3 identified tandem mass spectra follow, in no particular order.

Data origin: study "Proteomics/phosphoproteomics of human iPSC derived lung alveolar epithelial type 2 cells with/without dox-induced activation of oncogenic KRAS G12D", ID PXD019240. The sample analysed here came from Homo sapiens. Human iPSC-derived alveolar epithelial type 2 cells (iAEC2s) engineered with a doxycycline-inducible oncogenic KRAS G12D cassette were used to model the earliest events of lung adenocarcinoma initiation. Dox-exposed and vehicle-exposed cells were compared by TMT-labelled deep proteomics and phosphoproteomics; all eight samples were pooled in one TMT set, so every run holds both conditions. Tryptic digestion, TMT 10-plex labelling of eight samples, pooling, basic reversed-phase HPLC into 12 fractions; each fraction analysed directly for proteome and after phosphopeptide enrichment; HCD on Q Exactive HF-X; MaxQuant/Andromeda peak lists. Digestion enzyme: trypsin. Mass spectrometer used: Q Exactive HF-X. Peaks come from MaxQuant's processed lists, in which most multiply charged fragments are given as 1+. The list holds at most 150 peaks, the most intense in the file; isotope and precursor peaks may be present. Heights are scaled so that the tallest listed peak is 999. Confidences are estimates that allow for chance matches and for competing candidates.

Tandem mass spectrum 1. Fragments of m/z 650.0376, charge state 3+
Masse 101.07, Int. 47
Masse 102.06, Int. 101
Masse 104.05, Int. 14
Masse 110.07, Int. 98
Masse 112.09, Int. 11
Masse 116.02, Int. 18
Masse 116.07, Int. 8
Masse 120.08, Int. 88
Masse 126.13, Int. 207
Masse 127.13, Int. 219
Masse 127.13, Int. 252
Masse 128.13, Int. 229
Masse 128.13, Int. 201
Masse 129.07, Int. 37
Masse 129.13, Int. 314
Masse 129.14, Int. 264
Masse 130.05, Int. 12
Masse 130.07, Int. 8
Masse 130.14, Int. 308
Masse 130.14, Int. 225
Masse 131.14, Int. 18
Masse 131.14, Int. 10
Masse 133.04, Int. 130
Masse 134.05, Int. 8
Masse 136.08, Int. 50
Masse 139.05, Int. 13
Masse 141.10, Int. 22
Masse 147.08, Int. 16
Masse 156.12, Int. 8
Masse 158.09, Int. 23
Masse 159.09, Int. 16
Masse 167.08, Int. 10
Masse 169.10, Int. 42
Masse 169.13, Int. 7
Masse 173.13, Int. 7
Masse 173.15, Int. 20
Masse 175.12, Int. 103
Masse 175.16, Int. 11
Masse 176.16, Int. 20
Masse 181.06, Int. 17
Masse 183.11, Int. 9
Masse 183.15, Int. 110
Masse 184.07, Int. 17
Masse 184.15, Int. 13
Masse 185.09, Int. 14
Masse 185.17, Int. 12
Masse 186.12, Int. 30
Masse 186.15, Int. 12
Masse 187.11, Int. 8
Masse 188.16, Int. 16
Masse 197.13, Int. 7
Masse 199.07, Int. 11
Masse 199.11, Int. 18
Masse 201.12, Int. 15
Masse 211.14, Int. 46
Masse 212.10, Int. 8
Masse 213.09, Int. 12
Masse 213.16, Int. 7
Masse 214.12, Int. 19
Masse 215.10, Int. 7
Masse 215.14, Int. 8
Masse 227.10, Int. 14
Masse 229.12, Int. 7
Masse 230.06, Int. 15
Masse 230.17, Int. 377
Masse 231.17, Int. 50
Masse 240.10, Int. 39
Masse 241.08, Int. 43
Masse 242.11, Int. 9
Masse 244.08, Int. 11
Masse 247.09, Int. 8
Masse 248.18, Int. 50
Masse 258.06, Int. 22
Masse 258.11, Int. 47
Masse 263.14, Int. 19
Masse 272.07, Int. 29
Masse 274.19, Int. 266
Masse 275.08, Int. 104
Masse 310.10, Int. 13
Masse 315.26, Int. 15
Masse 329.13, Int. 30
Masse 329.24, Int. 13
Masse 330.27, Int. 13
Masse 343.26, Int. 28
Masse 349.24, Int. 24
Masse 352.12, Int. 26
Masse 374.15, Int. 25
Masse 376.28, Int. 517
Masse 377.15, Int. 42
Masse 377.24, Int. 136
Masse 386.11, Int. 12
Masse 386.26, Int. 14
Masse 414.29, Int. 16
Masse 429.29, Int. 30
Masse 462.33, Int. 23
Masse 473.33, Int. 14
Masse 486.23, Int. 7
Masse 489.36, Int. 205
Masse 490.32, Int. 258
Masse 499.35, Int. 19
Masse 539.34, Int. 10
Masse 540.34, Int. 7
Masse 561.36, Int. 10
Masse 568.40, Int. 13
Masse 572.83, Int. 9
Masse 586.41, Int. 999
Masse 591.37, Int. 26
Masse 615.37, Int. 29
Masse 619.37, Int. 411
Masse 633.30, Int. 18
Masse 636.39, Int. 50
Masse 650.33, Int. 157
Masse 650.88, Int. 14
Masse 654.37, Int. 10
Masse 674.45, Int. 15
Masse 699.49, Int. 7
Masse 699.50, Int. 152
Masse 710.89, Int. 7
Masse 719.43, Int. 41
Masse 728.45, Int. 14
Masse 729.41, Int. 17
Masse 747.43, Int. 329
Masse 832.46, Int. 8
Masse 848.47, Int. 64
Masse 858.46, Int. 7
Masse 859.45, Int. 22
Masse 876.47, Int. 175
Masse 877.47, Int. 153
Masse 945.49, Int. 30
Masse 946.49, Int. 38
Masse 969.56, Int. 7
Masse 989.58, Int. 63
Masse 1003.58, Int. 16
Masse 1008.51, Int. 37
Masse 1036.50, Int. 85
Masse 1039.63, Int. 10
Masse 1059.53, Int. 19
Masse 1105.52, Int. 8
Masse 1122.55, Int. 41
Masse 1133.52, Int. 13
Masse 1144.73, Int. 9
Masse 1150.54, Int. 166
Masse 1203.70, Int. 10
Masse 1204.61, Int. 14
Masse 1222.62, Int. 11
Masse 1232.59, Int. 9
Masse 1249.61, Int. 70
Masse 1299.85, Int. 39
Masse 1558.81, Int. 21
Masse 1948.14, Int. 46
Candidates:
  (tmt)-FLEQEC(cam)NVLPLK(tmt) - near certain, 99%
Formula: C83[13C]8H148N18[15N]2O24S | Matched intensity: 77% | Backbone bonds with an ion: 11 of 11
Peak identities:
101.07: Imm-Q
102.06: Imm-E
120.08: Imm-F
126.13: reporter
127.13: reporter
127.13: reporter
128.13: reporter
128.13: reporter
129.13: reporter
129.14: reporter
130.14: reporter
130.14: reporter
131.14: reporter
131.14: reporter
133.04: Imm-C(cam)
134.05: Imm-C(cam) M+1
183.15: int LP-CO
184.15: int LP-CO M+1
185.17: int VL-CO
186.12: int NV-CO
211.14: int LP
213.16: int VL
214.12: int NV
230.17: whole tag
231.17: whole tag M+1
240.10: int EQ-H2O
247.09: int C(cam)N-CO
258.11: int EQ
275.08: int C(cam)N
349.24: a1
374.15: int C(cam)NV
376.28: y1
377.24: b1
462.33: a2
489.36: y2
490.32: b2
568.40: y3-H2O
586.41: y3
591.37: a3
619.37: b3
699.50: y4
719.43: a4
729.41: b4-H2O
747.43: b4
848.47: a5
858.46: b5-H2O
859.45: b5-NH3
876.47: b5
877.47: b5 M+1
1008.51: a6
1036.50: b6
1122.55: a7
1133.52: b7-NH3
1150.54: b7
1232.59: b8-NH3
1249.61: b8

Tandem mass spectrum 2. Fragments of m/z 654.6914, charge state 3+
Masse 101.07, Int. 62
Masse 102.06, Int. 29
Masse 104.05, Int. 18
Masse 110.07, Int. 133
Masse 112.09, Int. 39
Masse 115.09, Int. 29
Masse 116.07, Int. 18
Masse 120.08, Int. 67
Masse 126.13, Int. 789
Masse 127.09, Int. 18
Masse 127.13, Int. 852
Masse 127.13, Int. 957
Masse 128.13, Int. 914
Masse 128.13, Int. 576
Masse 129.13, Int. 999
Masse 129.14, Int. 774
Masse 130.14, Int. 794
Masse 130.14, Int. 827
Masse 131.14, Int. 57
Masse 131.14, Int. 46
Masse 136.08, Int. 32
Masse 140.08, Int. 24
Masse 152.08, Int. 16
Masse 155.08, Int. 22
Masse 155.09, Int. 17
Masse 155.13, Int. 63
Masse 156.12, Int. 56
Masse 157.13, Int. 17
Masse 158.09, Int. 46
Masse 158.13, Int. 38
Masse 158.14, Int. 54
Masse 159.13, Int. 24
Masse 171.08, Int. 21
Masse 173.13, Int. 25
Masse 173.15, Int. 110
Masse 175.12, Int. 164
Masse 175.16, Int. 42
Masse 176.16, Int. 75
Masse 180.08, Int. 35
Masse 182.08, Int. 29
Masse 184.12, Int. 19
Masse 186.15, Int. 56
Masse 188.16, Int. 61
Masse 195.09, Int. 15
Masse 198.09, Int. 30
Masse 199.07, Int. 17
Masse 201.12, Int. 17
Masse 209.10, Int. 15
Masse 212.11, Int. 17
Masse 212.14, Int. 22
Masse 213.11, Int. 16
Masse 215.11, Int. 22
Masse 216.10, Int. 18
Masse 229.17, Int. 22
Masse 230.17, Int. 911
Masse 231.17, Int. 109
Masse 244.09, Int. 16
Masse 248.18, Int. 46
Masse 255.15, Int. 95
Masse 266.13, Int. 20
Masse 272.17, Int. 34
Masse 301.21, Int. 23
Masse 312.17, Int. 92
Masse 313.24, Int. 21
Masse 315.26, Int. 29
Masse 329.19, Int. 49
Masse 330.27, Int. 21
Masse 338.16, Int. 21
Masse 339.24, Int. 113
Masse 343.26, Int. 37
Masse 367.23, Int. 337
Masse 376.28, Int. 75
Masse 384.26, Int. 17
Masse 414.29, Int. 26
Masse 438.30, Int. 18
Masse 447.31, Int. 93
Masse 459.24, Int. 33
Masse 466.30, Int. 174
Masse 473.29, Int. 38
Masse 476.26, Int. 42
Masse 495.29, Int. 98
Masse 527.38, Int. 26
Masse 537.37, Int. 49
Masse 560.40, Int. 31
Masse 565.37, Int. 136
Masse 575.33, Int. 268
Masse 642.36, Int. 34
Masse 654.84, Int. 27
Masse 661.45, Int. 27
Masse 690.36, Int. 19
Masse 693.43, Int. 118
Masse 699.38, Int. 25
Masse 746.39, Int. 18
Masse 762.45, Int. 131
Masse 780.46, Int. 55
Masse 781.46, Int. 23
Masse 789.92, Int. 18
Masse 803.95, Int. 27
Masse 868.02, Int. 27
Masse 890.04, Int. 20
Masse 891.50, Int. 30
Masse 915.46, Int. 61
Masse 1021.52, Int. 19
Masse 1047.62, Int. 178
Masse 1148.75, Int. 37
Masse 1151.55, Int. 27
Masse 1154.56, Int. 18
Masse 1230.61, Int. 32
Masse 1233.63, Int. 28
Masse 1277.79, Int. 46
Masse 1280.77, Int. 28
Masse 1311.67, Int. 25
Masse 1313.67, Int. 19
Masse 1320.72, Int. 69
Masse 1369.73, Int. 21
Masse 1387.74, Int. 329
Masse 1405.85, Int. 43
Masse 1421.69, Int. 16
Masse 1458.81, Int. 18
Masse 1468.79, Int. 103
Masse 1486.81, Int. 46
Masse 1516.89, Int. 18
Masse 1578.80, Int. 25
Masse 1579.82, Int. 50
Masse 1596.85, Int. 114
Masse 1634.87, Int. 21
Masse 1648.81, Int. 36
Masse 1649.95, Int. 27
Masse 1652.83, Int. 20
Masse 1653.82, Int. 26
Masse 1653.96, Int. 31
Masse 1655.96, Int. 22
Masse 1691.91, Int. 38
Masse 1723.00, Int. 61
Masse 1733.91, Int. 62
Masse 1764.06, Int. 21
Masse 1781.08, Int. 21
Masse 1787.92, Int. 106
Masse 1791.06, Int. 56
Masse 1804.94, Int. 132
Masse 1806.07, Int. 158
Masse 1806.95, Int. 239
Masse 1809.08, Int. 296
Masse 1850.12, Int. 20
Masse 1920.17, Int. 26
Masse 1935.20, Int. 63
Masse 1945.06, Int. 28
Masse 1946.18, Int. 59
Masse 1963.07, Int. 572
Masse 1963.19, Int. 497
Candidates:
  (tmt)-HQFGTDK(tmt)DVFGPR - near certain, 99%
Formula: C83[13C]8H138N22[15N]2O24 | Matched intensity: 66% | Backbone bonds with an ion: 11 of 12
Peak identities:
101.07: Imm-Q
110.07: Imm-H
112.09: Imm-R-NH3
120.08: Imm-F
126.13: reporter
127.13: reporter
127.13: reporter
128.13: reporter
128.13: reporter
129.13: reporter
129.14: reporter
130.14: reporter
130.14: reporter
131.14: reporter
131.14: reporter
158.09: y1-NH3
175.12: y1
184.12: b1²⁺
230.17: whole tag
231.17: whole tag M+1
255.15: y2-NH3
272.17: y2
312.17: y3-NH3
329.19: y3
339.24: a1
367.23: b1
459.24: y4-NH3
476.26: y4
495.29: b2
575.33: y5
642.36: b3
690.36: y6
699.38: b4
915.46: b6
1047.62: y7
1320.72: y10
1369.73: b8-H2O
1387.74: b8
1458.81: a9
1468.79: b9-H2O
1486.81: b9

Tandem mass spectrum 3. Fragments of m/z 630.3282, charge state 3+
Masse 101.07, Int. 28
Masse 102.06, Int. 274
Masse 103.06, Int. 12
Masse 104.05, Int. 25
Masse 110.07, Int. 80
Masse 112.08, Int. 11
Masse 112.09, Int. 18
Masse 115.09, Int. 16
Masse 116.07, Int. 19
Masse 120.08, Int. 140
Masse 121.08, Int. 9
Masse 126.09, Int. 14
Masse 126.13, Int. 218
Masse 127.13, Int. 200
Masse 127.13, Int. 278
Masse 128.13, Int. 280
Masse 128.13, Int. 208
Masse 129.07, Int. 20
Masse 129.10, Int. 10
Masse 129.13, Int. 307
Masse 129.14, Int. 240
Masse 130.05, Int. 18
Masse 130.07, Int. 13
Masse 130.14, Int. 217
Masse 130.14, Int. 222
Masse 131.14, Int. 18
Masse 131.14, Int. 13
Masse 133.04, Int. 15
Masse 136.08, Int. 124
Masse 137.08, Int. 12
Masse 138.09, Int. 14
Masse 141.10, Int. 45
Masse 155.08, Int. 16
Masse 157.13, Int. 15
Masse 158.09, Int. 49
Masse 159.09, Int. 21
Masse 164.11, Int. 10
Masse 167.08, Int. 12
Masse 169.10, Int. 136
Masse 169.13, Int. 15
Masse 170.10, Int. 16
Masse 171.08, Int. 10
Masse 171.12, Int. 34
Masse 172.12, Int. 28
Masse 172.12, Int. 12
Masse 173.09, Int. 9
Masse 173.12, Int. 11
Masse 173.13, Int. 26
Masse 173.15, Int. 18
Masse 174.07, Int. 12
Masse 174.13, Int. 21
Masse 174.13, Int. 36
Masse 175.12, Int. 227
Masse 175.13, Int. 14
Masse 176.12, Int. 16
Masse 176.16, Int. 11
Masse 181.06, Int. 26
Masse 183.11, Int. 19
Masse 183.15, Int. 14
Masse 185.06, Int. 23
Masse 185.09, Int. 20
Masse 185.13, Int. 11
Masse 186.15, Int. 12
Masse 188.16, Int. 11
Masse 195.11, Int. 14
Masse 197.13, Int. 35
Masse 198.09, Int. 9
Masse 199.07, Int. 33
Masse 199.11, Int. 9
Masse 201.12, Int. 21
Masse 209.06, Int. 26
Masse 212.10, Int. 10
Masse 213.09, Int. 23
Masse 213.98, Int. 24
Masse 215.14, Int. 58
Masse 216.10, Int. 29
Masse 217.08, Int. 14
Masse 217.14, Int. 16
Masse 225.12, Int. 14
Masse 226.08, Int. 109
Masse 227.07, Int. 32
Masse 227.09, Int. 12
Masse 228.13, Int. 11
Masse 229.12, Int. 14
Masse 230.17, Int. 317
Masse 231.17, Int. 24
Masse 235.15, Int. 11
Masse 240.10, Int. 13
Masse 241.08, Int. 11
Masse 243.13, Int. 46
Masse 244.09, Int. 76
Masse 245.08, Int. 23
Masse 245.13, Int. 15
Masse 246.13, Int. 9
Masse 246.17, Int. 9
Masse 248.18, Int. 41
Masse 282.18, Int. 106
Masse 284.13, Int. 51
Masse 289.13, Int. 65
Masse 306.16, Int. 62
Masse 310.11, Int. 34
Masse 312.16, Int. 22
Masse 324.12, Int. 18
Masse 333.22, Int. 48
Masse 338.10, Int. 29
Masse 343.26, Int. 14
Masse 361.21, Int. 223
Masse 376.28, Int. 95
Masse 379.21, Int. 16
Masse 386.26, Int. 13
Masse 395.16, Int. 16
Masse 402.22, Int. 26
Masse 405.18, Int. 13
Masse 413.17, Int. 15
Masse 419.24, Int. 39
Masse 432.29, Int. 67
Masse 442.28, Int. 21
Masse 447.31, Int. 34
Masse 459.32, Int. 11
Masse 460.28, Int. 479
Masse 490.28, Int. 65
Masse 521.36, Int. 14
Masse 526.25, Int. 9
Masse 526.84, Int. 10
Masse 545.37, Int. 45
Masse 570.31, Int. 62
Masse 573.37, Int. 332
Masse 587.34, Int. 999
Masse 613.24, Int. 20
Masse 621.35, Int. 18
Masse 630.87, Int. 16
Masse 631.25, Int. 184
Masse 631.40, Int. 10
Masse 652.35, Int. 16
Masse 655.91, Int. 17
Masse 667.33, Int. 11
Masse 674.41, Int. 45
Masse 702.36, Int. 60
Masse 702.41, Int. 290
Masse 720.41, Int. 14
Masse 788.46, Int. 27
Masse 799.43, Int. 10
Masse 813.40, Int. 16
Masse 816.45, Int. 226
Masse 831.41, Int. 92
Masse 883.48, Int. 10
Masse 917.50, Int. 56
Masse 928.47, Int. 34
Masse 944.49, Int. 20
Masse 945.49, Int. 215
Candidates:
  (tmt)-MVIENELEDPAIMR - near certain, 99%
Formula: C78[13C]4H138N19[15N]O26S2 | Matched intensity: 80% | Backbone bonds with an ion: 13 of 13
Peak identities:
102.06: Imm-E
103.06: Imm-E M+1
104.05: Imm-M
112.09: Imm-R-NH3
126.13: reporter
127.13: reporter
127.13: reporter
128.13: reporter
128.13: reporter
129.13: reporter
129.14: reporter
130.14: reporter
130.14: reporter
131.14: reporter
131.14: reporter
141.10: int PA-CO
157.13: int AI-CO
158.09: y1-NH3
169.10: int PA
170.10: int PA M+1
175.12: y1
176.12: y1 M+1
185.09: int DP-CO
185.13: int AI
213.09: int DP
215.14: int IE-CO
216.10: int EN-CO
217.08: int ED-CO
217.14: int IM-CO
225.12: int IE-H2O
226.08: int EN-H2O
227.07: int ED-H2O
227.09: int EN-H2O M+1
230.17: whole tag
231.17: whole tag M+1
243.13: int IE
244.09: int EN
245.08: int ED
245.13: int IM
282.18: int PAI
284.13: int DPA
289.13: y2-NH3
306.16: y2
333.22: a1
361.21: b1
402.22: y3-NH3
413.17: int EDPA
419.24: y3
432.29: a2
460.28: b2
490.28: y4
545.37: a3
570.31: y5-NH3
573.37: b3
587.34: y5
674.41: a4
702.36: y6
702.41: b4
788.46: a5
813.40: y7-H2O
816.45: b5
831.41: y7
917.50: a6
928.47: b6-NH3
944.49: y8
945.49: b6